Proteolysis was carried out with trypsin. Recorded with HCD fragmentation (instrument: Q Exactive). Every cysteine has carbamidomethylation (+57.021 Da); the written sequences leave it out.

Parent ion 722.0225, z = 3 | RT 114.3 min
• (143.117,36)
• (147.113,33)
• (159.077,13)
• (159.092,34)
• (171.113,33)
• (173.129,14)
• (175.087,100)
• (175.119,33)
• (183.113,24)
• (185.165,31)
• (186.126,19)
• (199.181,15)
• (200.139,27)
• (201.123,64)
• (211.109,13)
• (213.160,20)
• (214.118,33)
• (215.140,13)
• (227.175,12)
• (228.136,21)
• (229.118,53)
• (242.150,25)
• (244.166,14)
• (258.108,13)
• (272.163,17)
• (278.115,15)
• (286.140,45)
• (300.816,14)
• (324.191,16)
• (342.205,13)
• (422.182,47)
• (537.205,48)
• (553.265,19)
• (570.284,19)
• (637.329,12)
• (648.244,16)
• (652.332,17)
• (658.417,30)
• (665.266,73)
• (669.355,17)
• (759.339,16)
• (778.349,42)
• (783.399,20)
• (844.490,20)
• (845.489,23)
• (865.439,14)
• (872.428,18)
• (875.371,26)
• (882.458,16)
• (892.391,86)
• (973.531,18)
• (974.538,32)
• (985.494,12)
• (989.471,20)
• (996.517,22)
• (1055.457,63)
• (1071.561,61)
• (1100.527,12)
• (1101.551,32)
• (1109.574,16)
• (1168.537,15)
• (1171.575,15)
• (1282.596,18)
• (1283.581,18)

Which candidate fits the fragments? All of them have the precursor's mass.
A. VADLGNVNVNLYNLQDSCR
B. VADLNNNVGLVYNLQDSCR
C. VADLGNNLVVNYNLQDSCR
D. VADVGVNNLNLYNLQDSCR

A fits best.

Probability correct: 99%
Annotation:
143.12	a2
171.11	b2
175.12	y1
200.14	internal NL-CO
201.12	internal DL-CO
214.12	internal NV
228.14	internal NL
229.12	internal DL
242.15	internal LQ
278.12	internal YN
286.14	b3
422.18	y3
537.21	y4
553.27	b6-NH3
570.28	b6
648.24	y5-NH3
652.33	b7-NH3
665.27	y5
669.36	b7
778.35	y6
783.40	b8
865.44	b9-NH3
875.37	y7-NH3
882.46	b9
892.39	y7
996.52	b10
1055.46	y8
1168.54	y9
1282.60	y10